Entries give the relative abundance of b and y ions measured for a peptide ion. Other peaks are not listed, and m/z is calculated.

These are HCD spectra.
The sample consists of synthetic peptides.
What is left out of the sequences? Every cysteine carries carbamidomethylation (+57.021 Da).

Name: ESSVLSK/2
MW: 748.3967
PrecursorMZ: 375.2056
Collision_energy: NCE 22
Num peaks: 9
147.113 15 y1
217.082 3 b2
234.145 69 y2
267.168 9 y5(2+)
310.684 5 y6(2+)
347.229 100 y3
446.297 14 y4
533.329 30 y5
620.361 7 y6

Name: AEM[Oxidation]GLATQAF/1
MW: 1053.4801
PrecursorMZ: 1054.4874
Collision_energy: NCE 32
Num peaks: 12
166.086 14 y1
201.087 12 b2
348.122 33 b3
365.182 16 y3
405.144 95 b4
466.230 11 y4
518.228 100 b5
537.267 11 y5
589.265 66 b6
690.313 28 b7
818.371 21 b8
889.408 17 b9

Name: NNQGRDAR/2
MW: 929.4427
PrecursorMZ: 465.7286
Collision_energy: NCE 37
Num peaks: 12
175.119 27 y1
229.093 8 b2
246.156 100 y2
287.656 1 y5(2+)
351.686 1 y6(2+)
357.152 2 b3
361.183 9 y3
408.707 2 y7(2+)
570.274 5 b5
574.306 1 y5
685.301 43 b6
756.338 2 b7

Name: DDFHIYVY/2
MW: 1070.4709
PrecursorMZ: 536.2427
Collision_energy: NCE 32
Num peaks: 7
182.081 100 y1
231.061 2 b2
281.150 11 y2
515.188 93 b4
628.273 89 b5
791.336 78 b6
890.404 14 b7

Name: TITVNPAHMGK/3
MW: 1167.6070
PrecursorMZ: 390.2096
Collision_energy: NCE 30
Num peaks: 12
147.113 49 y1
204.134 39 y2
215.139 33 b2
320.665 23 y6(2+)
335.175 21 y3
377.687 17 y7(2+)
472.234 46 y4
534.287 16 y10(2+)
543.271 22 y5
640.324 100 y6
754.366 75 y7
853.435 3 y8

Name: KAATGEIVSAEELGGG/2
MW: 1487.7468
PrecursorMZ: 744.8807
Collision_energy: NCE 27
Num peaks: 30
133.061 13 y2
190.082 37 y3
200.139 2 b2
271.176 7 b3
303.166 41 y4
372.224 5 b4
385.724 2 b8(2+)
429.240 7 b9(2+)
429.246 7 b5
432.209 10 y5
464.759 8 b10(2+)
529.280 39 b11(2+)
558.288 20 b6
561.251 7 y6
593.801 50 b12(2+)
632.289 3 y7
650.343 9 b13(2+)
671.372 34 b7
678.854 9 b14(2+)
707.365 3 b15(2+)
719.321 10 y8
770.441 70 b8
818.389 5 y9
857.473 21 b9
928.510 31 b10
931.473 1 y10
1057.552 40 b11
1186.595 100 b12
1299.679 18 b13
1356.701 2 b14

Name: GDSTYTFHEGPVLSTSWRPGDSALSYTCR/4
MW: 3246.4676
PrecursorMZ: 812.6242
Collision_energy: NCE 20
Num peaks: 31
173.056 9 b2
175.119 3 y1
400.192 7 y6(2+)
436.197 11 y3
599.261 13 y4
646.283 10 b12(2+)
652.979 6 y17(3+)
686.293 36 y5
691.828 9 y12(2+)
702.825 28 b13(2+)
718.353 5 y19(3+)
737.360 18 y20(3+)
780.374 9 y21(3+)
784.867 41 y13(2+)
799.377 49 y6
826.061 9 y22(3+)
828.383 50 y14(2+)
875.083 11 y23(3+)
878.907 44 y15(2+)
908.766 46 y24(3+)
922.423 100 y16(2+)
957.446 16 y8
963.120 33 y25(3+)
978.965 39 y17(2+)
996.803 12 y26(3+)
1025.814 20 y27(3+)
1105.537 12 y20(2+)
1146.022 8 b21(2+)
1225.056 27 b23(2+)
1291.559 15 b12
1404.643 8 b13

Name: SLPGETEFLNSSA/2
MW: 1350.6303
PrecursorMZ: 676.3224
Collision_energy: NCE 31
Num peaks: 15
177.087 100 y2
201.123 54 b2
264.119 36 y3
298.176 3 b3
378.162 40 y4
484.240 8 b5
491.246 23 y5
638.314 11 y6
714.330 8 b7
767.357 3 y7
861.399 21 b8
868.405 3 y8
974.483 11 b9
1151.521 21 y11
1175.558 5 b11